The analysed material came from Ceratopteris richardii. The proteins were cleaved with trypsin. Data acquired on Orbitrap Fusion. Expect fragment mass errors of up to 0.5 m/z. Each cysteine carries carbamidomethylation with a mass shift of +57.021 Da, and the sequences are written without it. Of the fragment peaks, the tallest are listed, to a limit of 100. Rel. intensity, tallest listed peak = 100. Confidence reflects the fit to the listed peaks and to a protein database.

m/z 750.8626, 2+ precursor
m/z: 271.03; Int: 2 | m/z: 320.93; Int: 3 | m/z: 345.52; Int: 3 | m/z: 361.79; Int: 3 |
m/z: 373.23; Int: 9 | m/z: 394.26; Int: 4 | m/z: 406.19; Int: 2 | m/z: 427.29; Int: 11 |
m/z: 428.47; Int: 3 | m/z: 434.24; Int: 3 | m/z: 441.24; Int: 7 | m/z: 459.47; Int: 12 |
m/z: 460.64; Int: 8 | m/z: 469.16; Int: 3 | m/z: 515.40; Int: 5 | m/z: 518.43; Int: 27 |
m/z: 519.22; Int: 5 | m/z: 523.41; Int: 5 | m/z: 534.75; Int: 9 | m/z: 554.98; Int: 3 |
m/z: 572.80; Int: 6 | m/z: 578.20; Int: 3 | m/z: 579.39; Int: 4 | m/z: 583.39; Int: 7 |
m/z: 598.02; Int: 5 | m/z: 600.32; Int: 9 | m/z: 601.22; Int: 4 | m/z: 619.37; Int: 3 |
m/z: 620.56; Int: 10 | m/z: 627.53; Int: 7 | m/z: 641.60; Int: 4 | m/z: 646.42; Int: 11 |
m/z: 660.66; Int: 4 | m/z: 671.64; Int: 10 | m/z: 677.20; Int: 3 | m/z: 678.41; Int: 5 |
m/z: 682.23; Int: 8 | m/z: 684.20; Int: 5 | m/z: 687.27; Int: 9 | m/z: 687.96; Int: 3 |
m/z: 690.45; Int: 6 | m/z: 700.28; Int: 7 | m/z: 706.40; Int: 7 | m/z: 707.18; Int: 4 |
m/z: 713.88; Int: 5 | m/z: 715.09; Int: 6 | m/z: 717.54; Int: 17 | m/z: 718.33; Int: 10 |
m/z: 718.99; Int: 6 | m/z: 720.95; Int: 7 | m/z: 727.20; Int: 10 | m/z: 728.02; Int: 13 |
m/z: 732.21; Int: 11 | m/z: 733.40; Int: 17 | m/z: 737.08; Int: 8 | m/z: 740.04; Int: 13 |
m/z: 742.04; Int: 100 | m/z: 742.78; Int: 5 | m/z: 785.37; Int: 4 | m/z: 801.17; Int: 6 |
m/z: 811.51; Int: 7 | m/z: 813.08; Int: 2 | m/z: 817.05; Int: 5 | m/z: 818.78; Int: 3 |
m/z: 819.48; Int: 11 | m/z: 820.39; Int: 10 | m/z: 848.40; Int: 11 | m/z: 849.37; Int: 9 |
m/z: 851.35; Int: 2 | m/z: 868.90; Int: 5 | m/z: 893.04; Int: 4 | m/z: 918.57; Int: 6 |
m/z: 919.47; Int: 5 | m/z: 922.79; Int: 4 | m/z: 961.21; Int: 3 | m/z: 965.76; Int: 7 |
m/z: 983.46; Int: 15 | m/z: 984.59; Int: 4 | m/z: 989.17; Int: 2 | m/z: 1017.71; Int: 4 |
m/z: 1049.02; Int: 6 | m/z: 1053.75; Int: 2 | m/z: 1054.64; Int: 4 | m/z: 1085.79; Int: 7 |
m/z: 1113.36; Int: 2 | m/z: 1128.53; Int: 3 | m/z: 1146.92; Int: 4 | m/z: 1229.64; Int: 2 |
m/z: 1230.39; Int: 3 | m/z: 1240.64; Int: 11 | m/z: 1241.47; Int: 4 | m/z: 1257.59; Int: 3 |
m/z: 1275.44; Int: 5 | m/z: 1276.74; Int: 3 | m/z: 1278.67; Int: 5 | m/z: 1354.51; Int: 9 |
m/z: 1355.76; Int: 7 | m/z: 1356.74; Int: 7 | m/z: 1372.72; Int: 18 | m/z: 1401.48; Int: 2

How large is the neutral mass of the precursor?
The expression (m/z − 1.00728) × 2 evaluates to 1499.711 Da.

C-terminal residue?
K, lysine.

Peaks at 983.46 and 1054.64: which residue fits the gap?
A residue mass of 71.04, that of alanine (A), matches the observed gap of 71.18.

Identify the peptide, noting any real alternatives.
KPEEVVEGDAGENK
P(correct): 99%

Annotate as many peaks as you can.
518.43 [y5]; 690.45 [y7]; 819.48 [y8]; 918.57 [y9]; 1372.72 [y13]; 583.39 [b5]; 811.51 [b7]; 983.46 [b9]; 1054.64 [b10]; 1240.64 [b12]; 373.23 [y3-17]; 1128.53 [y11-18]; 1257.59 [y12-18]; 1355.76 [y13-17]; 742.04 [precursor-18^2]; 984.59 [b9 iso1]; 1241.47 [b12 iso1]; 1356.74 [y13-17 iso1]

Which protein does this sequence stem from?
Hyaluronan/mRNA-binding protein domain-containing protein (KP509_19G044700, A0A8T2SLS6), residues 218 to 231.

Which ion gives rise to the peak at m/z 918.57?
It is y9 at m/z 918.57: the last 9 residues (VEGDAGENK), charge 1+.

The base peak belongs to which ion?
m/z 742.04 represents precursor-18^2, namely the whole peptide after loss of water.